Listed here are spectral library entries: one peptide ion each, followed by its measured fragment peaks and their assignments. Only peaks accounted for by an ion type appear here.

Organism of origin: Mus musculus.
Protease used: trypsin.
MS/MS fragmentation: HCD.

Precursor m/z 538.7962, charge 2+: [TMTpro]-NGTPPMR
158.092|8 "y1-NH3+"
175.119|72 "y1+"
305.214|6 "intact tag"
386.186|17 "y3-NH3+"
419.257|14 "b1+"
476.280|10 "b2+"
483.239|66 "y4-NH3+"
500.265|45 "y4+"
529.789|19 "parent-H2O++"
530.284|24 "parent-NH3++"
549.332|15 "a3+"
559.316|14 "b3-H2O+"
577.327|100 "b3+"
658.334|17 "y6+"
902.478|26 "b6+"
Confidence: highly likely, 90%

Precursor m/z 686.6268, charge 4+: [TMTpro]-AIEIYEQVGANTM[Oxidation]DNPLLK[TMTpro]
136.076|66 "imm(Y)"
183.149|7 "int PL-CO"
211.144|4 "int PL"
228.135|3 "int QV"
240.098|12 "int EQ-H2O"
249.091|3 "int TM[Oxidation]"
258.108|7 "int EQ"
265.119|5 "int YE-CO"
293.113|19 "int YE"
376.252|9 "b1+"
387.774|4 "y4++"
421.172|6 "int YEQ"
451.320|78 "y1+"
489.336|8 "b2+"
564.404|63 "y2+"
618.378|53 "b3+"
677.488|9 "y3+"
703.468|4 "a4+"
731.462|100 "b4+"
738.888|3 "y11-NH3++"
774.541|55 "y4+"
888.582|7 "y5+"
894.525|29 "b5+"
1003.608|8 "y6+"
1023.570|22 "b6+"
1151.628|13 "b7+"
1250.701|5 "b8+"
Confidence: almost certain, 99%

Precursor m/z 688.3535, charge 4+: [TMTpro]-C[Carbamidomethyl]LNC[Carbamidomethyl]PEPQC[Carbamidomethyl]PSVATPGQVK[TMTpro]
199.108|18 "int TP"
226.119|32 "int PQ"
227.103|26 "int PE"
283.140|36 "int PGQ"
355.199|10 "int PSVA"
382.208|10 "int PGQV"
386.149|36 "int PQC[Carbamidomethyl]"
416.765|60 "y5++"
451.320|91 "y1+"
465.246|30 "b1+"
550.389|51 "y2+"
578.329|25 "b2+"
669.304|9 "int PQC[Carbamidomethyl]PSV"
678.446|10 "y3+"
692.372|66 "b3+"
735.469|37 "y4+"
824.411|20 "a4+"
832.521|96 "y5+"
836.953|12 "y13++"
852.403|82 "b4+"
933.570|14 "y6+"
1004.607|13 "y7+"
1050.505|10 "a6+"
1078.498|100 "b6+"
1287.758|15 "y10+"
1303.612|9 "b8+"
1463.642|15 "b9+"
Confidence: almost certain, 99%